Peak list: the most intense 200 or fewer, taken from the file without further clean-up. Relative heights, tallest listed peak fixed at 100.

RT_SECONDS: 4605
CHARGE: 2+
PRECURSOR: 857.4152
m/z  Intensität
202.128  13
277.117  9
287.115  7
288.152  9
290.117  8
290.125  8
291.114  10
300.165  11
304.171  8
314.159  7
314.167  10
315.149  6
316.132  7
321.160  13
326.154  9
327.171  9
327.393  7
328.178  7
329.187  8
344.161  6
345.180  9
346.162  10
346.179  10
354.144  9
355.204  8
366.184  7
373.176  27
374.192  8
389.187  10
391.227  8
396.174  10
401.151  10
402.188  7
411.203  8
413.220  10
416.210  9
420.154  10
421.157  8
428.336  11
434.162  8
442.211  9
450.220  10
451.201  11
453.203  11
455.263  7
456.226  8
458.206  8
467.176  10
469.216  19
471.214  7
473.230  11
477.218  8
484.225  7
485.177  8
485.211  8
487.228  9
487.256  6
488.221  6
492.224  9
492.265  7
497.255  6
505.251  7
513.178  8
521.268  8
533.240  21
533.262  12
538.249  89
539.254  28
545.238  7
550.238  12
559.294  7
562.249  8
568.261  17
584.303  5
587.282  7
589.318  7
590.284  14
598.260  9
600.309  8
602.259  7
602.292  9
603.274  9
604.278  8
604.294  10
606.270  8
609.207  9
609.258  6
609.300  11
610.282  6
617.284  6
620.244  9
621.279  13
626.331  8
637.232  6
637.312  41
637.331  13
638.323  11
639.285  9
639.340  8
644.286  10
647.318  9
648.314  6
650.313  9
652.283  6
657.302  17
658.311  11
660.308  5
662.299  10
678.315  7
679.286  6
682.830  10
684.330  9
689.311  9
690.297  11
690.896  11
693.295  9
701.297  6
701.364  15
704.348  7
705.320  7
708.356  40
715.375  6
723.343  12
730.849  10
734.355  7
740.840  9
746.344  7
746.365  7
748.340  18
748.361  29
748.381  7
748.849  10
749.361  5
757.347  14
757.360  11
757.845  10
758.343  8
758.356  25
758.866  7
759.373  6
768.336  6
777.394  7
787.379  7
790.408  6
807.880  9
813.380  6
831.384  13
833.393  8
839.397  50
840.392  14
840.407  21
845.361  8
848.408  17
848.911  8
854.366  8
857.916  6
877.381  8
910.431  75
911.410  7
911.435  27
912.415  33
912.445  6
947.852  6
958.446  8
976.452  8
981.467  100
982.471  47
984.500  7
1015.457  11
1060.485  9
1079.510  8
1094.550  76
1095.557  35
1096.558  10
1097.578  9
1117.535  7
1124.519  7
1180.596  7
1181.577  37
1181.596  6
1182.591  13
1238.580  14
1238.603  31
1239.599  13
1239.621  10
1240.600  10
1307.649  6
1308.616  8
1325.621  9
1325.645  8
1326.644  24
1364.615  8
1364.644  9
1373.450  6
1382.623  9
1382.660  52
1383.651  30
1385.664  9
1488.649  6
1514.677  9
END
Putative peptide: VTMGSGSLAAMAVFEDK [99%]
Modifications: none; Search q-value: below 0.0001; Protein match: Proteasome subunit beta type-7 (PSMB7, Q99436); Residues: 168-184; Measured neutral mass: 1712.816 Da; Peptide ends: one end was not made by the enzyme; Stretches of unproven order: F14-K17
Interpreted peaks: 981.467 is y(9), 538.249 is y(4), 1094.550 is y(10), 910.431 is y(8), 1382.660 is y(14), 839.397 is y(7), 982.471 is y(9) M+1, 637.312 is y(5), 708.356 is y(6), 1181.577 is y(11), 1095.557 is y(10) M+1, 1238.603 is y(12), 1383.651 is y(14) M+1, 539.254 is y(4) M+1, 911.435 is y(8) M+1, 373.176 is y(3)-H2O, 533.240 is b(6), 840.407 is y(7) M+1, 748.340 is y(15)-H2O^2, 848.408 is prec-H2O^2, 1182.591 is y(11) M+1, 1239.599 is y(12) M+1, 757.360 is y(15)^2, 1240.600 is y(12) M+2, 682.830 is y(14)-H2O^2, 1096.558 is y(10) M+2, 389.187 is b(4), 807.880 is y(16)^2, 277.117 is int. FE, 1364.644 is y(14)-H2O, 458.206 is b(5)-H2O, 1325.645 is y(13), 304.171 is a(3), 1308.616 is y(13)-NH3, 290.117 is int. TMG, 848.911 is prec-H2O^2 M+1, 314.159 is b(3)-H2O, 602.259 is b(7)-H2O, 1307.649 is y(13)-H2O, 912.445 is y(8) M+2

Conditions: Organism: Homo sapiens. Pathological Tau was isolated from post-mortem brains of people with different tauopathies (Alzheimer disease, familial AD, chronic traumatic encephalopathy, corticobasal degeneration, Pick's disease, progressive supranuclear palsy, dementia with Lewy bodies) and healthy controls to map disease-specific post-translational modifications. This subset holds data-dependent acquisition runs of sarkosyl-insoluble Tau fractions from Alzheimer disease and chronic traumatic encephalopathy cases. Sample details: material: cerebral cortex; clinical group: chronic traumatic encephalopathy; extract: sarkosyl-insoluble fraction. Protease for the digest: trypsin. Mass spectrometer used: timsTOF Pro.